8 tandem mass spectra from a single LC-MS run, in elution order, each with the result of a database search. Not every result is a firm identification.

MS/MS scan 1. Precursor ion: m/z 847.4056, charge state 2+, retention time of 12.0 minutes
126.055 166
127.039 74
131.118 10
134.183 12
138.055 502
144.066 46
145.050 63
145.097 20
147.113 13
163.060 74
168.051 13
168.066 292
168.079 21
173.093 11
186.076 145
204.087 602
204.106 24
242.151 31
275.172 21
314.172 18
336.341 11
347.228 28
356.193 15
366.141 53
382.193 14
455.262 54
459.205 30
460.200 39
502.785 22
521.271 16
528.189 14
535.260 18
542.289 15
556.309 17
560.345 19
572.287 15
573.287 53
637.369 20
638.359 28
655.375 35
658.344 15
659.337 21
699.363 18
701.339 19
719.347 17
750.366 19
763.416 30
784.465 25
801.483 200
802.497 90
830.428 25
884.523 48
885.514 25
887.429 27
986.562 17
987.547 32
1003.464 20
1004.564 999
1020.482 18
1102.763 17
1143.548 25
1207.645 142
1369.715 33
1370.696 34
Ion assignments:
Y1: 1004.564
HexNAc: 204.087
HexNAc fragment: 138.055
HexNAc-2H2O: 168.066
Y0: 801.483
HexNAc-H2O: 186.076
Y2: 1207.645
b4: 455.262
HexHexNAc: 366.141
HexNAc fragment: 144.066
b6: 655.375
Y3: 1369.715
b2: 242.151
y3: 347.228
b6-NH3: 638.359
Y1 2+: 502.785
b6-H2O: 637.369
y5: 560.345
b5: 556.309
b3: 356.193
Hex2HexNAc: 528.189
y1: 147.113
Rank 1: LQN[Glycan:HexNAc2Hex3]VTVK
Confidence: 90%
Also possible: -
Error: +2.3 ppm
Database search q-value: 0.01

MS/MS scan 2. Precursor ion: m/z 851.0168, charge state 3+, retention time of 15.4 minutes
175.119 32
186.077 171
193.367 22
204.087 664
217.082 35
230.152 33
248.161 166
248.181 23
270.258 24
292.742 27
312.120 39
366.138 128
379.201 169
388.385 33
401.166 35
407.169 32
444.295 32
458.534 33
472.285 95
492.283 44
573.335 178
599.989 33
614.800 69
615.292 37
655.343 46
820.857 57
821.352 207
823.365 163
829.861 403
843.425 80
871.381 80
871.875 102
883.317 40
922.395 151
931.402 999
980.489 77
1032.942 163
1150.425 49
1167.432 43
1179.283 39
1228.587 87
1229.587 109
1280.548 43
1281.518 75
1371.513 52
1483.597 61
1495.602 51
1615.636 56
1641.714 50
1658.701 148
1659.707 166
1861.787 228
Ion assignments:
Y1 2+: 931.402
HexNAc: 204.087
Y0 2+: 829.861
Y1: 1861.787
HexNAc-H2O: 186.077
y3: 379.201
y2: 248.161
Y0 M+1: 1659.707
Y2 2+: 1032.942
Y0: 1658.701
HexHexNAc: 366.138
y7: 843.425
y8: 980.489
y5: 655.343
y4: 492.283
b10: 1167.432
b2: 217.082
y2-H2O: 230.152
Rank 1: TDSTC[Carbamidomethyl]N[Glycan:HexNAc2Hex3]HSTYIMTK
Confidence: 90%
Also possible: -
Error: +1.5 ppm
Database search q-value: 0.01

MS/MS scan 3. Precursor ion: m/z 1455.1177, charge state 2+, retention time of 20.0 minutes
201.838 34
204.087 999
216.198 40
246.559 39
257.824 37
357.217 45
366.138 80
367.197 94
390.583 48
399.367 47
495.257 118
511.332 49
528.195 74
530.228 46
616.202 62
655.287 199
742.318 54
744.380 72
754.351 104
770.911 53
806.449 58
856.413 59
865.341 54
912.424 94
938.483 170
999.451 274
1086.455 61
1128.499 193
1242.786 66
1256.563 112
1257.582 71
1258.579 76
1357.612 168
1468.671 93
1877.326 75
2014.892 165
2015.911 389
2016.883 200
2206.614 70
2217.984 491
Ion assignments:
HexNAc: 204.087
Y1: 2217.984
Y0 M+1: 2015.911
y10: 999.451
y6: 655.287
y11: 1128.499
y13: 1357.612
Y0: 2014.892
y5: 495.257
y12: 1256.563
y7: 754.351
y9: 912.424
y3: 367.197
HexHexNAc: 366.138
Hex2HexNAc: 528.195
b10-NH3: 1086.455
b7-NH3: 742.318
Rank 1: IAAC[Carbamidomethyl]N[Glycan:HexNAc2Hex3]QTQESGTVC[Carbamidomethyl]GAGYK isolated at M+2
Confidence: 90%
Also possible: -
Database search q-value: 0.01

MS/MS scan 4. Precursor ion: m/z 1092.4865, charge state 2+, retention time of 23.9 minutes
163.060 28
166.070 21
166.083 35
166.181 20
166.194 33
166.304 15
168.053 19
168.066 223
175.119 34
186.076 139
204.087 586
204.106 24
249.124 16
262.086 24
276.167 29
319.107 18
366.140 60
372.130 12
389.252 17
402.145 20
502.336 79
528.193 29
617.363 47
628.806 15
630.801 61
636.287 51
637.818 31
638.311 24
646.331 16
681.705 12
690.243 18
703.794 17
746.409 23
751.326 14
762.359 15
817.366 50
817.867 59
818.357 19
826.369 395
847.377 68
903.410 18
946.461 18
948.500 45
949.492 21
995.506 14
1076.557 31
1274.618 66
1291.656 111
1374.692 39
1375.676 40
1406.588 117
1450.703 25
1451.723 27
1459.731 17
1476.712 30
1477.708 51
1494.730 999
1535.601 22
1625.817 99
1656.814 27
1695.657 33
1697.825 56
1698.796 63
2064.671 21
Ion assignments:
Y1: 1494.730
HexNAc: 204.087
HexNAc-2H2O: 168.066
HexNAc-H2O: 186.076
Y0: 1291.656
y4: 502.336
HexHexNAc: 366.140
Y2: 1697.825
y5: 617.363
y8: 948.500
y1: 175.119
y9: 1076.557
y2: 276.167
Hex2HexNAc: 528.193
y6: 746.409
b8: 903.410
y3: 389.252
Y0 2+: 646.331
Rank 1: TN[Glycan:HexNAc2Hex3]QTTEDLLTR
Confidence: 90%
Also possible: -
Error: -0.2 ppm
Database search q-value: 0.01

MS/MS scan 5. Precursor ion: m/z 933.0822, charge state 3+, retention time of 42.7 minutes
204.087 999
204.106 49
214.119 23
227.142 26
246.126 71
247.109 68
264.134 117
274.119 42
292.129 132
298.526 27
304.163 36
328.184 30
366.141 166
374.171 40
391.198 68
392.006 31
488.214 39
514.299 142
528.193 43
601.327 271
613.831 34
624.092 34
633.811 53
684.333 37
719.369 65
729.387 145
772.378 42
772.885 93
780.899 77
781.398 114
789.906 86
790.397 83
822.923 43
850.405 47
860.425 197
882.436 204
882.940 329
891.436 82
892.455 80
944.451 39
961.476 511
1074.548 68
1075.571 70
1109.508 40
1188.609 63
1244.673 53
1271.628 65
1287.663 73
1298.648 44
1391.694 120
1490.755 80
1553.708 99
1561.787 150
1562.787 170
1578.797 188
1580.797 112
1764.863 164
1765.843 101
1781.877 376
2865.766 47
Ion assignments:
HexNAc: 204.087
y8: 961.476
Y1: 1781.877
y5: 601.327
y7: 860.425
Y0: 1578.797
HexHexNAc: 366.141
y6: 729.387
y4: 514.299
b2: 292.129
a2: 264.134
Y0 2+: 789.906
Y1 2+: 891.436
y11: 1287.663
y9: 1074.548
b3: 391.198
b6: 719.369
y10: 1188.609
b7: 850.405
Hex2HexNAc: 528.193
b2-H2O: 274.119
b3-NH3: 374.171
y8-NH3: 944.451
b4-NH3: 488.214
y2: 304.163
VN internal: 214.119
Rank 1: QYVN[Glycan:HexNAc2Hex5]ITMQSPIER isolated at M+2
Confidence: 90%
Also possible: -
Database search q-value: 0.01

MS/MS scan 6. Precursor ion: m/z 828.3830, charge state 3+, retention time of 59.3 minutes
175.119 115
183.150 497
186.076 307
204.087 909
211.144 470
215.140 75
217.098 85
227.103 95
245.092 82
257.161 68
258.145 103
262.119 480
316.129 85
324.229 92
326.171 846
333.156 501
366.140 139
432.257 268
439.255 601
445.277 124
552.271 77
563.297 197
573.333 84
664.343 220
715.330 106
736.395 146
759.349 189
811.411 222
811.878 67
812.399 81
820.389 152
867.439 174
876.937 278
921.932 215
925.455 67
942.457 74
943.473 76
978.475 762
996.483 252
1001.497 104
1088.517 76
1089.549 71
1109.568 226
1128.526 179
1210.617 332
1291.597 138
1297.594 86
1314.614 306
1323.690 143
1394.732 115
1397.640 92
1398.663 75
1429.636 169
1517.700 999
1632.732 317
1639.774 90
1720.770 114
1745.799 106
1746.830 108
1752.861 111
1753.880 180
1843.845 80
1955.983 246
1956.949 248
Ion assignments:
HexNAc: 204.087
PID internal: 326.171
Y1 2+: 978.475
b4: 439.255
a2: 183.150
NF internal: 262.119
b2: 211.144
HexNAc-H2O: 186.076
y11: 1314.614
Y0 2+: 876.937
y4: 432.257
y7: 811.411
y6: 664.343
y5: 563.297
y12: 1429.636
y14 2+: 820.389
HexHexNAc: 366.140
y1: 175.119
Y0: 1752.861
y12 2+: 715.330
GSL internal: 258.145
PE internal: 227.103
b3: 324.229
y14: 1639.774
y11-NH3: 1297.594
y9: 1088.517
b8: 942.457
y14-NH3 2+: 811.878
y8: 925.455
Rank 1: IPIDPEYN[Glycan:HexNAc2Hex2]FTMGSLR
Confidence: 90%
Also possible: -
Error: +3.0 ppm
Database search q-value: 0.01

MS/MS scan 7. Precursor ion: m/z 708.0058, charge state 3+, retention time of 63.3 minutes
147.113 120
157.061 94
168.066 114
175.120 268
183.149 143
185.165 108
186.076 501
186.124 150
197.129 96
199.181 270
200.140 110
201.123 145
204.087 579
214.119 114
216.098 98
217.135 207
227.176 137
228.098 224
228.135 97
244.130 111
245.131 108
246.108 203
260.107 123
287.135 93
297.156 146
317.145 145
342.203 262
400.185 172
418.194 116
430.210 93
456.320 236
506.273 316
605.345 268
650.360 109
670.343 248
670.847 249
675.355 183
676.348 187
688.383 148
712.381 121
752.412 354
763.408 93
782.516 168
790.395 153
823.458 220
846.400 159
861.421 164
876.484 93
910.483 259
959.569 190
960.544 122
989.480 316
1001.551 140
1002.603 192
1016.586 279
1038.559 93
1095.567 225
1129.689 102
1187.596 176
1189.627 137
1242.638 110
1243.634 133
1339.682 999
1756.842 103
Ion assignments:
y12: 1339.682
HexNAc: 204.087
HexNAc-H2O: 186.076
y6: 752.412
y4: 506.273
y5: 605.345
y1: 175.120
y8: 910.483
y12 2+ M+1: 670.847
y12 2+: 670.343
y10: 1095.567
b3-H2O: 228.098
y7: 823.458
b3: 246.108
b5-H2O: 400.185
b4: 317.145
y11 M+1: 1243.634
b5: 418.194
HexNAc-2H2O: 168.066
AAT internal: 244.130
y11: 1242.638
y4-NH3 2+: 245.131
Y0: 1756.842
QS internal: 216.098
b2-H2O: 157.061
PFGQ internal: 430.210
y9: 1038.559
QSA internal: 287.135
Rank 1: SSAATPFGQSAFVSMLR + O-linked sugar of composition HexNAc1Hex1 (+365.132 Da) (site open)
Confidence: 90%
Also possible: -

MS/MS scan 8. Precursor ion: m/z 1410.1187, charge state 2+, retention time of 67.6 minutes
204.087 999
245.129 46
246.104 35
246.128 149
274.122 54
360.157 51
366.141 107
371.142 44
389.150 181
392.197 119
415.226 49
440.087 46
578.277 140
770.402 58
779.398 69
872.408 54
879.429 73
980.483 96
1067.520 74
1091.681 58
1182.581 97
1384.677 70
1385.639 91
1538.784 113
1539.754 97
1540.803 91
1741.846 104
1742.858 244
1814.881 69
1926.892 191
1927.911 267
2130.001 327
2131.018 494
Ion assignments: no ion series assigned
Rank 1: unidentified

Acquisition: Enzyme used for proteolysis: trypsin. The fragmentation method was HCD.